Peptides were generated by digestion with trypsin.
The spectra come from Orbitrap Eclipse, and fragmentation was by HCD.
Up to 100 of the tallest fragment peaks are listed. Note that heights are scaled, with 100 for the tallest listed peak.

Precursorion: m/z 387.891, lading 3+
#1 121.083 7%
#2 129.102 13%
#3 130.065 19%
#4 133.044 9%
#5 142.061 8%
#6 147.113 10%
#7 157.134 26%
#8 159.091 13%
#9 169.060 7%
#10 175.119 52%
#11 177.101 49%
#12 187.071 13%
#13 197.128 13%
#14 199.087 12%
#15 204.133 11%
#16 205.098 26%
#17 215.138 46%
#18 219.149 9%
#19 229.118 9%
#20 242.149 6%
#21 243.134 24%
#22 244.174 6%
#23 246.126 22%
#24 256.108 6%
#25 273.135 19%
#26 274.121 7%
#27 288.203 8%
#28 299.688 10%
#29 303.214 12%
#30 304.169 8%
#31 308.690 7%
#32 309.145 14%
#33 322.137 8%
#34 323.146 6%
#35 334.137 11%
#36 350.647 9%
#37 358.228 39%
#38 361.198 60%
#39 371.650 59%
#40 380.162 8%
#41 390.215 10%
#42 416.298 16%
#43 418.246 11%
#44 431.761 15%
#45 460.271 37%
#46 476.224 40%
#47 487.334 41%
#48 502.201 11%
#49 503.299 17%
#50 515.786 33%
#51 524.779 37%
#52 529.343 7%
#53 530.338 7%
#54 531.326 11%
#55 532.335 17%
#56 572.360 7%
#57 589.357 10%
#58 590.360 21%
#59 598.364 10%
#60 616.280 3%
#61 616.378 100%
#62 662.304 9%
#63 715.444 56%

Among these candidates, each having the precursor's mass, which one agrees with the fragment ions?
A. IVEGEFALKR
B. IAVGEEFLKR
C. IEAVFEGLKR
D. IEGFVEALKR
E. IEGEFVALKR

D, sequence IEGFVEALKR.

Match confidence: 0.99
Labelled peaks: y1 175.119 | y2 303.214 | y3 416.298 | y4 487.334 | y4 2+ 244.174 | y5 616.378 | y5 2+ 308.690 | y6 715.444 | y6 2+ 358.228 | y7 2+ 431.761 | y8 2+ 460.271 | b2 243.134 | y5-H2O 598.364 | y5-H2O 2+ 299.688 | y9-H2O 2+ 515.786 | a2 215.138 | internal-EG-H2O 169.060 | internal-GF-CO 177.101 | internal-EG 187.071 | internal-GF 205.098 | internal-VE 229.118